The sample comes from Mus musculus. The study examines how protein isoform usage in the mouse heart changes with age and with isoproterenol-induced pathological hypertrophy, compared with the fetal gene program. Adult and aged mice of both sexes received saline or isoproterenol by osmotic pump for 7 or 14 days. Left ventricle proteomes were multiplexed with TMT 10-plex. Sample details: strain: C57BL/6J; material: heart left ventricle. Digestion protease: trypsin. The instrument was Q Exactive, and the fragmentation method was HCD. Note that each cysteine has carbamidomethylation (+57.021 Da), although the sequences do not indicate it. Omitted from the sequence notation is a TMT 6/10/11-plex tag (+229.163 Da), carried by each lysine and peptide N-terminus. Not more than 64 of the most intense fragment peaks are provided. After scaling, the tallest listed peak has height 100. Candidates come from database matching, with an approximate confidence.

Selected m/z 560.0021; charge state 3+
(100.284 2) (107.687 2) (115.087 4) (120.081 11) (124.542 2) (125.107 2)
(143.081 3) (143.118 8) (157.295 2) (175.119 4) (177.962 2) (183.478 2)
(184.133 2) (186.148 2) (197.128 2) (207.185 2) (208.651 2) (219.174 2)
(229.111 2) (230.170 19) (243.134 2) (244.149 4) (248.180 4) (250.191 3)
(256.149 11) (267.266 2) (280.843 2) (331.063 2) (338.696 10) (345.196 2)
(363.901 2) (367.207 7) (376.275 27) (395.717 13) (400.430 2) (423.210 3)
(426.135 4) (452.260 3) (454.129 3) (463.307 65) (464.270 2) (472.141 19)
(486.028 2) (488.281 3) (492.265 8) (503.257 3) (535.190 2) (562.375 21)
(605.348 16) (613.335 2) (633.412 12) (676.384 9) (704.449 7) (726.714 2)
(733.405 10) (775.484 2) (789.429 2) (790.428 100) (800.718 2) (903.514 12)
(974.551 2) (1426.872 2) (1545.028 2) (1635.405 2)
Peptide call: DFLAGGIAAAVSK
Chance of being right: 99%
Modified residues: only the fixed ones
Formula: C71[13C]8H130N16[15N]2O21
Matched intensity: 68%
Backbone bonds with an ion: 12 of 12
Taxon: Mus musculus
Neutral mass: 1676.984 Da
Peak identities:
(100.284 2)(n/a) (107.687 2)(n/a) (115.087 4)(AA-28 internal) (120.081 11)(imm(F)) (124.542 2)(n/a) (125.107 2)(n/a)
(143.081 3)(AA internal) (143.118 8)(n/a) (157.295 2)(n/a) (175.119 4)(n/a) (177.962 2)(n/a) (183.478 2)(n/a)
(184.133 2)(n/a) (186.148 2)(n/a) (197.128 2)(n/a) (207.185 2)(n/a) (208.651 2)(n/a) (219.174 2)(n/a)
(229.111 2)(n/a) (230.170 19)(intact tag) (243.134 2)(n/a) (244.149 4)(n/a) (248.180 4)(n/a) (250.191 3)(n/a)
(256.149 11)(n/a) (267.266 2)(n/a) (280.843 2)(n/a) (331.063 2)(n/a) (338.696 10)(n/a) (345.196 2)(b1)
(363.901 2)(n/a) (367.207 7)(n/a) (376.275 27)(y1) (395.717 13)(n/a) (400.430 2)(n/a) (423.210 3)(n/a)
(426.135 4)(n/a) (452.260 3)(n/a) (454.129 3)(n/a) (463.307 65)(y2) (464.270 2)(a2) (472.141 19)(n/a)
(486.028 2)(n/a) (488.281 3)(n/a) (492.265 8)(b2) (503.257 3)(n/a) (535.190 2)(n/a) (562.375 21)(y3)
(605.348 16)(b3) (613.335 2)(n/a) (633.412 12)(y4) (676.384 9)(b4) (704.449 7)(y5) (726.714 2)(n/a)
(733.405 10)(b5) (775.484 2)(y6) (789.429 2)(n/a) (790.428 100)(b6) (800.718 2)(n/a) (903.514 12)(b7)
(974.551 2)(b8) (1426.872 2)(n/a) (1545.028 2)(n/a) (1635.405 2)(n/a)